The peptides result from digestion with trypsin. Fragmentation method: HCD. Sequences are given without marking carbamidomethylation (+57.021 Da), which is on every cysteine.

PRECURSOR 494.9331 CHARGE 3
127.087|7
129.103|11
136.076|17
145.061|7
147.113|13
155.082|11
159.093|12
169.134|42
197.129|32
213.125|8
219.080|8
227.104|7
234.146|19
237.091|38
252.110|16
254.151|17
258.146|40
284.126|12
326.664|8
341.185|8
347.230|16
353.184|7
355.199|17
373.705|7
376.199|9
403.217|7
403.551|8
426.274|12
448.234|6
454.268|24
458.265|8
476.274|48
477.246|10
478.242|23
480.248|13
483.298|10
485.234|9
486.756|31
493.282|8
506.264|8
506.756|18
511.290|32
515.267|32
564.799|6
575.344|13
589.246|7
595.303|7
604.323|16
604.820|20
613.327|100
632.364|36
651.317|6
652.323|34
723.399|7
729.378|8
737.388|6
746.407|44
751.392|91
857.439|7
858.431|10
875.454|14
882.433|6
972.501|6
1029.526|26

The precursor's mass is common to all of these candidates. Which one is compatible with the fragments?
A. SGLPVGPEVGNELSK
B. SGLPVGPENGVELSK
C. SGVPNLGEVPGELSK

B - SGLPVGPENGVELSK. For the b and y ions, the match counts are 19 for A, 21 for B and 6 for C.

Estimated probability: 0.99
Fragment ions:
* 147.113 = y1 +K
* 234.146 = y2 +S
* 347.230 = y3 +L
* 476.274 = y4 +E
* 575.344 = y5 +V
* 632.364 = y6 +G
* 746.407 = y7 +N
* 373.705 = y7 2+
* 875.454 = y8 +E
* 972.501 = y9 +P
* 486.756 = y9 2+
* 1029.526 = y10 +G
* 515.267 = y10 2+
* 564.799 = y11 2+ +V
* 613.327 = y12 2+ +P
* 145.061 = b2 +SG
* 258.146 = b3 +L
* 355.199 = b4 +P
* 454.268 = b5 +V
* 511.290 = b6 +G
* 737.388 = b8 +PE
* 129.103 = y1-H2O
* 458.265 = y4-H2O
* 729.378 = y7-NH3
* 857.439 = y8-H2O
* 858.431 = y8-NH3
* 478.242 = y9-NH3 2+
* 506.264 = y10-H2O 2+
* 506.756 = y10-NH3 2+
* 604.323 = y12-H2O 2+
* 604.820 = y12-NH3 2+
* 493.282 = b6-H2O
* 426.274 = a5
* 483.298 = a6
* 127.087 = int GP-CO
* 155.082 = int GP
* 169.134 = int PV-CO
* 197.129 = int PV
* 227.104 = int PE
* 254.151 = int PVG
* 284.126 = int GPE
* 480.248 = int PVGPE